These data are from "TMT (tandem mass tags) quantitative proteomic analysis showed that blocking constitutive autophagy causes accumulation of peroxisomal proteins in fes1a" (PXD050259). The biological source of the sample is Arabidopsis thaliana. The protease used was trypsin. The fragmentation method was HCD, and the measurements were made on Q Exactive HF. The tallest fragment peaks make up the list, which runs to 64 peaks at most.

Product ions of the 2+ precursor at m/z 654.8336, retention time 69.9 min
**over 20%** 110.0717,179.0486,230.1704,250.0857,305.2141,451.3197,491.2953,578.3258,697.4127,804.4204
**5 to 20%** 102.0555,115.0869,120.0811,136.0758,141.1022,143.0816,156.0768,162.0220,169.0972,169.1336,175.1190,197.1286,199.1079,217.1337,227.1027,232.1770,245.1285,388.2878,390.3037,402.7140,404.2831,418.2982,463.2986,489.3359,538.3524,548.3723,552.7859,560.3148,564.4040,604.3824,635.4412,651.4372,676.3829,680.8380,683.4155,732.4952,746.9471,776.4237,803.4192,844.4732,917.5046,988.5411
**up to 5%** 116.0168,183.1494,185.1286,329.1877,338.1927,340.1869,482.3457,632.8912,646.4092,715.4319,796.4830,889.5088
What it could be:
1. [TMTpro]-WSPELAAAC[Carbamidomethyl]: firm
Calculated monoisotopic mass: 1307.6505 Da | From protein: Ribulose bisphosphate carboxylase large chain (rbcL, O03042) | Position in protein: 451-459 | Species: Arabidopsis thaliana | Specificity: one end was not made by the enzyme | Residues whose order the peaks leave open: P3-E4
Matched peaks: [(804.4204, "b4"), (179.0486, "y1"), (578.3258, "b2"), (250.0857, "y2"), (305.2141, "tag ion"), (491.2953, "b1"), (917.5046, "b5"), (560.3148, "b2-H2O"), (463.2986, "a1"), (988.5411, "b6"), (102.0555, "immonium E"), (776.4237, "a4"), (340.1869, "int PEL"), (889.5088, "a5")]